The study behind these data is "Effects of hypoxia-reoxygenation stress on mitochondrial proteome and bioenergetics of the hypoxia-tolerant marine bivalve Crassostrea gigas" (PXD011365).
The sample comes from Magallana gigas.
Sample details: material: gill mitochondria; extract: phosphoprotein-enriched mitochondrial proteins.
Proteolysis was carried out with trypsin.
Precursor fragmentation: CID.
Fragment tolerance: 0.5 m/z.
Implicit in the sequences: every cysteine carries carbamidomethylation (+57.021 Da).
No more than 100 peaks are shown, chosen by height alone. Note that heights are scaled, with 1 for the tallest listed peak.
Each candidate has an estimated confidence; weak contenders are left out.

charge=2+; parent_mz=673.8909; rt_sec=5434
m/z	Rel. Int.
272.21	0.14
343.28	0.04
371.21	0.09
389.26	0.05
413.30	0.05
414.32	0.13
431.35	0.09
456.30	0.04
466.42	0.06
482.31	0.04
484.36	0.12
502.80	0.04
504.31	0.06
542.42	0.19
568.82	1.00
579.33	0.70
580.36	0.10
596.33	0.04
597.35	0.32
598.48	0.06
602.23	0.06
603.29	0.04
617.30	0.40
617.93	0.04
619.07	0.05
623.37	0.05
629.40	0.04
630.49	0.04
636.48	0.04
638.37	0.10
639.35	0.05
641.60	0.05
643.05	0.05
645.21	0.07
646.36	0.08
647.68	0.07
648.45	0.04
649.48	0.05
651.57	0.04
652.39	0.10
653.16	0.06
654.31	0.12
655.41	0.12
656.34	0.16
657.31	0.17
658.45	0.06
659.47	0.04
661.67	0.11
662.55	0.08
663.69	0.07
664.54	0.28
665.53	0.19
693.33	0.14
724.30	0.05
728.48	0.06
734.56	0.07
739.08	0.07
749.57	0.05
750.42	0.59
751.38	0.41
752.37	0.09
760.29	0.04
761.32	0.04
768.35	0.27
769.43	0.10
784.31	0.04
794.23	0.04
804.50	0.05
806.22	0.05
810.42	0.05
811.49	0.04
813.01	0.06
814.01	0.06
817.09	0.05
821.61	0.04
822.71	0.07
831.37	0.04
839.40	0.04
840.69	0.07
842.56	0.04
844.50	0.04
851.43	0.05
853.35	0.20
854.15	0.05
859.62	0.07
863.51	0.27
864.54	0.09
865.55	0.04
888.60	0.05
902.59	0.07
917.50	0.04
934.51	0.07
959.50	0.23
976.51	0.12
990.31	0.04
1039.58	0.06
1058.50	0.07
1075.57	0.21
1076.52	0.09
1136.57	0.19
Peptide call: AADIILGNPPLPR
How sure: firm
Modifications: none | Mass error: -3.4 ppm | Backbone bonds with an ion: 8 of 12 | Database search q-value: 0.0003
What each peak is: y2+ (272.21), y4+ (482.31), y5+ (579.33), y6+ (693.33), y7+ (750.42), y8+ (863.51), y9+ (976.51), y12++ (638.37), b4+ (371.21), b5+ (484.36), b6+ (597.35), b7+ (654.31), b8+ (768.35), b11+ (1075.57), y9-NH3+ (959.50), b11-NH3+ (1058.50), a5+ (456.30), a10+ (934.51), y5+ isotope (580.36), b6+ isotope (598.48), b8+ isotope (769.43), y8+ isotope (864.54), b11+ isotope (1076.52)